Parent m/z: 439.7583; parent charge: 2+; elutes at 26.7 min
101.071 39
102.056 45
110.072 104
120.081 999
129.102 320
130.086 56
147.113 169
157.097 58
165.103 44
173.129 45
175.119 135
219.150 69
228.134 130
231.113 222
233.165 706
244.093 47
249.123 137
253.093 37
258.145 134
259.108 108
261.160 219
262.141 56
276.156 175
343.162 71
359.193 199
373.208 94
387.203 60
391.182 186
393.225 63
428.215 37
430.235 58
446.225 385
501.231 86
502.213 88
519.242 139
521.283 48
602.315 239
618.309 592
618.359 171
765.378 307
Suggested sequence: FLSDLKR
Estimated probability: 55%
Other contenders: anything else (45%)
Precursor neutral mass: 877.502 Da
Assigned peaks: {"Imm-F": 120.081, "a2": 233.165, "b2": 261.160, "y5": 618.359, "y1": 175.119}

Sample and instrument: Taxonomy: Mus musculus. Conditions of this sample: strain: T. gondii ME49 expressing GFP and luciferase; material: bone marrow-derived dendritic cells; treatment: Toxoplasma gondii infection; time: 2 h post-infection. The digestion used trypsin. These are HCD spectra acquired on Q Exactive HF.